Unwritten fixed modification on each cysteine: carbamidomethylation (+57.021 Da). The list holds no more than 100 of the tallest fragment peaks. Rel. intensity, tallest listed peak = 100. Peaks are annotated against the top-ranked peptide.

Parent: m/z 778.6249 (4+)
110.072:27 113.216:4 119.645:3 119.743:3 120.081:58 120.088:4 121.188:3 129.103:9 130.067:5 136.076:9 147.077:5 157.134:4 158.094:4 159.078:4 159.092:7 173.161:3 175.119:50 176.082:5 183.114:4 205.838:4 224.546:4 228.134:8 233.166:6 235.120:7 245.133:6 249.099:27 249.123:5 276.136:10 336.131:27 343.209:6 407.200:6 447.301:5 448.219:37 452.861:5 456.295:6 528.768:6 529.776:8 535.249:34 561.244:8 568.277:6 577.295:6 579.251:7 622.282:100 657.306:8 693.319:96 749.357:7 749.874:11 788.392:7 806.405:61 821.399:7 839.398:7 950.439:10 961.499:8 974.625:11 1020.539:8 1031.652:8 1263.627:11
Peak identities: [(175.119, "y1 +R"), (448.219, "y4 +GTD"), (535.249, "y5 +S"), (622.282, "y6 +S"), (693.319, "y7 +A"), (806.405, "y8 +L"), (1020.539, "y10 +TI"), (1263.627, "y12 +NE"), (839.398, "b7"), (158.094, "y1-NH3"), (788.392, "y8-H2O"), (336.131, "b3-H2O"), (579.251, "b5-H2O"), (159.078, "internal AS"), (228.134, "internal QV"), (235.120, "internal PH"), (276.136, "internal FQ"), (110.072, "imm(H)"), (120.081, "imm(F)"), (159.092, "imm(W)")]
Candidate: ESHKDEIFQVQWSPHNETILASSGTDR 90%
Elemental formula: C134H203N39O47 | Theoretical neutral mass: 3110.4694 Da | Precursor mass error: +0.4 ppm | Backbone bonds with an ion: 9 of 26 | Source protein: Histone-binding protein RBBP4 (RBBP4, Q09028) | Residues: 314-340 | Neutral mass: 3110.470 Da | Order not fixed by the main ion series: E1-I7, F8-H15, N16-E17, T18-I19, G24-D26

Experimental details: Sampled organism(s): Homo sapiens. Ions fragmented via HCD.